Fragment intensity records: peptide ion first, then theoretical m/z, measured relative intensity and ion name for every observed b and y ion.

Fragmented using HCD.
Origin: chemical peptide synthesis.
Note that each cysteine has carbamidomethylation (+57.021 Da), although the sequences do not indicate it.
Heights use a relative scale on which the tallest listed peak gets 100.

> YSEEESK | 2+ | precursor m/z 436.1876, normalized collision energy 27
picco 147.113 int. 4 = y1,
picco 234.145 int. 21 = y2,
picco 251.103 int. 15 = b2,
picco 363.187 int. 6 = y3,
picco 492.230 int. 12 = y4,
picco 621.273 int. 42 = y5,
picco 708.305 int. 100 = y6

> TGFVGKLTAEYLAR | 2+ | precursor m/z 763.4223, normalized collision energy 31
picco 159.076 int. 10 = b2,
picco 175.119 int. 32 = y1,
picco 246.156 int. 6 = y2,
picco 306.145 int. 100 = b3,
picco 359.240 int. 4 = y3,
picco 405.213 int. 15 = b4,
picco 462.235 int. 8 = b5,
picco 522.303 int. 16 = y4,
picco 532.809 int. 13 = y9++,
picco 561.319 int. 21 = y10++,
picco 590.330 int. 7 = b6,
picco 610.854 int. 28 = y11++,
picco 651.346 int. 12 = y5,
picco 684.388 int. 13 = y12++,
picco 703.414 int. 22 = b7,
picco 712.898 int. 8 = y13++,
picco 722.383 int. 28 = y6,
picco 804.461 int. 4 = b8,
picco 823.431 int. 83 = y7,
picco 936.515 int. 91 = y8,
picco 1004.541 int. 3 = b10,
picco 1064.610 int. 23 = y9,
picco 1121.631 int. 91 = y10,
picco 1167.604 int. 3 = b11,
picco 1220.700 int. 18 = y11,
picco 1280.688 int. 2 = b12,
picco 1351.726 int. 2 = b13

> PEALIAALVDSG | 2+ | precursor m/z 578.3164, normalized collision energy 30
picco 163.071 int. 37 = y2,
picco 227.103 int. 9 = b2,
picco 278.098 int. 16 = y3,
picco 298.140 int. 29 = b3,
picco 377.167 int. 8 = y4,
picco 411.224 int. 30 = b4,
picco 490.251 int. 8 = y5,
picco 524.308 int. 25 = b5,
picco 595.345 int. 26 = b6,
picco 666.382 int. 100 = b7,
picco 779.466 int. 35 = b8,
picco 878.535 int. 5 = b9,
picco 993.562 int. 6 = b10

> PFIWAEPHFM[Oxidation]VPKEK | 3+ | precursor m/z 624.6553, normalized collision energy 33
picco 147.113 int. 13 = y1,
picco 245.128 int. 100 = b2,
picco 276.155 int. 12 = y2,
picco 358.213 int. 19 = b3,
picco 404.250 int. 3 = y3,
picco 489.745 int. 2 = b8++,
picco 501.303 int. 33 = y4,
picco 516.271 int. 12 = y8++,
picco 544.292 int. 4 = b4,
picco 564.797 int. 45 = y9++,
picco 615.329 int. 4 = b5,
picco 664.837 int. 11 = y11++,
picco 686.331 int. 1 = b11++,
picco 744.372 int. 4 = b6,
picco 747.407 int. 7 = y6,
picco 757.877 int. 28 = y12++,
picco 814.419 int. 17 = y13++,
picco 841.424 int. 1 = b7,
picco 887.953 int. 4 = y14++,
picco 894.475 int. 13 = y7,
picco 1031.534 int. 3 = y8,
picco 1128.587 int. 26 = y9,
picco 1257.630 int. 3 = y10,
picco 1328.667 int. 6 = y11,
picco 1514.746 int. 1 = y12

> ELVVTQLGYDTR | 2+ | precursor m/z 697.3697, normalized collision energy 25
picco 175.119 int. 3 = y1,
picco 243.134 int. 100 = b2,
picco 276.167 int. 37 = y2,
picco 342.202 int. 85 = b3,
picco 391.194 int. 14 = y3,
picco 426.714 int. 3 = y7++,
picco 441.271 int. 21 = b4,
picco 477.238 int. 12 = y8++,
picco 526.772 int. 8 = y9++,
picco 542.318 int. 9 = b5,
picco 554.257 int. 15 = y4,
picco 576.306 int. 11 = y10++,
picco 611.278 int. 91 = y5,
picco 670.377 int. 7 = b6,
picco 724.362 int. 47 = y6,
picco 783.461 int. 9 = b7,
picco 840.483 int. 2 = b8,
picco 852.421 int. 33 = y7,
picco 953.469 int. 95 = y8,
picco 1052.537 int. 60 = y9,
picco 1151.605 int. 19 = y10

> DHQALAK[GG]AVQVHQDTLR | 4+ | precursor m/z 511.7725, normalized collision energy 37
picco 127.050 int. 2 = b2++,
picco 175.119 int. 31 = y1,
picco 253.093 int. 65 = b2,
picco 283.140 int. 3 = b5++,
picco 288.203 int. 6 = y2,
picco 381.152 int. 59 = b3,
picco 385.201 int. 42 = y6++,
picco 389.251 int. 36 = y3,
picco 434.735 int. 14 = y7++,
picco 452.189 int. 100 = b4,
picco 470.260 int. 3 = y11+++,
picco 475.246 int. 3 = b8++,
picco 498.765 int. 15 = y8++,
picco 504.278 int. 31 = y4,
picco 514.271 int. 7 = b13+++,
picco 548.299 int. 29 = y9++,
picco 565.273 int. 46 = b5,
picco 583.817 int. 55 = y10++,
picco 632.336 int. 54 = y5,
picco 636.310 int. 36 = b6,
picco 704.886 int. 6 = y11++,
picco 740.405 int. 4 = y12++,
picco 769.395 int. 74 = y6,
picco 868.464 int. 36 = y7,
picco 878.448 int. 5 = b7,
picco 996.522 int. 16 = y8,
picco 1095.591 int. 7 = y9,
picco 1166.628 int. 7 = y10

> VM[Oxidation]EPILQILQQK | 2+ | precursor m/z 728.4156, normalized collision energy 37
picco 147.113 int. 11 = y1,
picco 247.111 int. 100 = b2,
picco 275.171 int. 21 = y2,
picco 376.154 int. 28 = b3,
picco 403.230 int. 14 = y3,
picco 516.314 int. 48 = y4,
picco 540.842 int. 7 = y9++,
picco 586.291 int. 4 = b5,
picco 629.398 int. 29 = y5,
picco 757.457 int. 19 = y6,
picco 870.541 int. 34 = y7,
picco 983.625 int. 8 = y8,
picco 1080.678 int. 52 = y9,
picco 1209.720 int. 10 = y10

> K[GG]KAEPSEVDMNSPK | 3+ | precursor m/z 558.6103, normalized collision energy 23
picco 244.166 int. 5 = y2,
picco 286.164 int. 1 = b4++,
picco 288.644 int. 1 = y5++,
picco 331.198 int. 5 = y3,
picco 334.690 int. 9 = b5++,
picco 346.158 int. 3 = y6++,
picco 371.240 int. 2 = b2,
picco 378.206 int. 22 = b6++,
picco 395.692 int. 24 = y7++,
picco 442.727 int. 65 = b7++,
picco 445.241 int. 10 = y4,
picco 460.213 int. 4 = y8++,
picco 492.261 int. 48 = b8++,
picco 549.775 int. 29 = b9++,
picco 552.255 int. 29 = y10++,
picco 571.320 int. 23 = b4,
picco 576.281 int. 25 = y5,
picco 615.295 int. 5 = b10++,
picco 668.373 int. 1 = b5,
picco 672.317 int. 3 = b11++,
picco 691.308 int. 100 = y6,
picco 715.833 int. 5 = b12++,
picco 716.343 int. 4 = y13++,
picco 755.405 int. 12 = b6,
picco 790.376 int. 50 = y7,
picco 884.447 int. 40 = b7,
picco 919.419 int. 18 = y8,
picco 983.516 int. 2 = b8,
picco 1006.451 int. 6 = y9,
picco 1098.543 int. 1 = b9,
picco 1103.504 int. 2 = y10

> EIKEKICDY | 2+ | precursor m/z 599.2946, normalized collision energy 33
picco 182.081 int. 64 = y1,
picco 243.134 int. 12 = b2,
picco 297.108 int. 58 = y2,
picco 371.229 int. 36 = b3,
picco 451.244 int. 5 = b7++,
picco 457.139 int. 73 = y3,
picco 478.231 int. 87 = y7++,
picco 508.758 int. 57 = b8++,
picco 534.773 int. 22 = y8++,
picco 570.223 int. 12 = y4,
picco 628.366 int. 5 = b5,
picco 698.318 int. 51 = y5,
picco 741.451 int. 9 = b6,
picco 827.360 int. 80 = y6,
picco 901.481 int. 5 = b7,
picco 955.455 int. 100 = y7,
picco 1016.508 int. 9 = b8